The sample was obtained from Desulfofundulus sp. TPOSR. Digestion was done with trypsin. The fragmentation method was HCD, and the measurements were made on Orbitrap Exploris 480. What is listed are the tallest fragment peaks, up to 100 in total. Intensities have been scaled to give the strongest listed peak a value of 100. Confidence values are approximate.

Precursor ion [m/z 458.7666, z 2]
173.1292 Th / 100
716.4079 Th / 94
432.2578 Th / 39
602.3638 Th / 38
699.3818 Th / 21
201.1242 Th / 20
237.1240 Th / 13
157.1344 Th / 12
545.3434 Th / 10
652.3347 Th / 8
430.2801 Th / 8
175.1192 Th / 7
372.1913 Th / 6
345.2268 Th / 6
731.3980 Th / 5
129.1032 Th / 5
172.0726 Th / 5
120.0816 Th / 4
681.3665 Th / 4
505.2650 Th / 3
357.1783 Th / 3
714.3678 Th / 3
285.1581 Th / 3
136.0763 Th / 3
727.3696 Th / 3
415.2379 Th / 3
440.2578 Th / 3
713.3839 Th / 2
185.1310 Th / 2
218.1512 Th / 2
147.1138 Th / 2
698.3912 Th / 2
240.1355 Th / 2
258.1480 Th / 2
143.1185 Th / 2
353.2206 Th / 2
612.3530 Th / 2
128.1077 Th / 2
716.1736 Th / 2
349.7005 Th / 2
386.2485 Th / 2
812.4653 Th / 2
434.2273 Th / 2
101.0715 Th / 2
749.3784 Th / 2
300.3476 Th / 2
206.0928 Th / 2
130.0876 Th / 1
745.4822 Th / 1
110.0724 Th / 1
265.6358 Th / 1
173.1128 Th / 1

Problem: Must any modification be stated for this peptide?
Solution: No modification to report.

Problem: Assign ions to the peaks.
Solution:
| m/z | ion |
|---|---|
| 175.1192 | y1 |
| 345.2268 | y3 |
| 432.2578 | y4 |
| 545.3434 | y5 |
| 602.3638 | y6 |
| 716.4079 | y7 |
| 201.1242 | b2 |
| 372.1913 | b4 |
| 698.3912 | y7-H2O |
| 699.3818 | y7-NH3 |
| 349.7005 | y7-H2O^2 |
| 812.4653 | y8-NH3 |
| 173.1292 | a2 |
| 172.0726 | internal NG |
| 240.1355 | internal GIS-H2O |
| 258.1480 | internal GIS |
| 285.1581 | internal LNG |

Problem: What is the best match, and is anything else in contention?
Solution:
1. SLNGISGIR	high, 99%

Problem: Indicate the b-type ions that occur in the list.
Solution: b2 and b4.